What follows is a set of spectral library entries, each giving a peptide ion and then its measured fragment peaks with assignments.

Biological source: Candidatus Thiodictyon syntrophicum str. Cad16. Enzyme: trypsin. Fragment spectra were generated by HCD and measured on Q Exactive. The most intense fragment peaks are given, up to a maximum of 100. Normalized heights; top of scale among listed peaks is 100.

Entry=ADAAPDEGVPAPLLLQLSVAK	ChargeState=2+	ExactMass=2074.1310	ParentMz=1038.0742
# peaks
120.081(1.0)
138.862(1.3)
138.866(2.2)
169.061(1.1) (b_2-H2O)
178.215(1.2)
187.072(2.2) (b_2)
187.947(1.0)
200.140(1.5) (y_2-H2O)
201.123(1.1) (y_2-NH3)
205.613(1.1)
212.103(1.2)
213.087(10.4) (internal PD)
230.077(1.5)
230.113(1.4) (a_3)
240.098(1.9) (b_3-H2O)
245.182(1.2)
258.108(20.3) (b_3)
283.140(1.6)
284.124(1.9) (internal APD)
301.151(2.4) (a_4)
302.099(1.6) (internal DEG)
314.136(1.4)
324.228(2.9) (internal PLL)
329.145(2.8) (b_4)
342.130(16.6) (internal PDE)
343.161(1.8)
345.104(1.6)
364.964(1.2)
381.141(1.9)
399.152(12.2) (internal PDEG)
404.250(2.0) (y_4)
408.187(1.2) (b_5-H2O)
409.219(1.5)
413.167(3.0) (internal APDE)
416.178(3.1)
452.210(1.2)
459.878(1.2)
468.320(1.3) (internal LLLQ)
470.195(1.7)
470.225(19.8)
480.210(2.5)
492.319(2.2) (internal PAPLL)
498.220(18.6) (internal PDEGV)
528.194(1.6)
539.831(1.2)
541.268(1.3)
547.644(1.3)
551.255(1.9)
569.257(2.4)
604.520(1.3)
605.162(1.4)
605.400(1.8) (internal PAPLLL)
645.391(2.9) (y_6)
648.308(2.2)
678.454(1.6) (internal PLLLQL)
684.285(6.8)
733.462(2.8)
755.322(2.5)
758.477(2.7) (y_7)
808.347(2.7) (b_9-H2O)
826.360(6.9) (b_9)
842.284(1.7)
846.545(2.2)
851.743(1.6)
878.438(6.1)
961.500(1.6)
983.827(1.8)
1005.109(1.6)
1014.639(6.4)
1019.037(1.9)
1081.698(13.6) (y_10)
1103.687(2.4)
1125.729(1.8)
1152.726(2.4) (y_11)
1249.791(100.0) (y_12)
1405.882(8.8) (y_14)
1747.001(9.8) (y_17)
END
Estimated confidence: 99%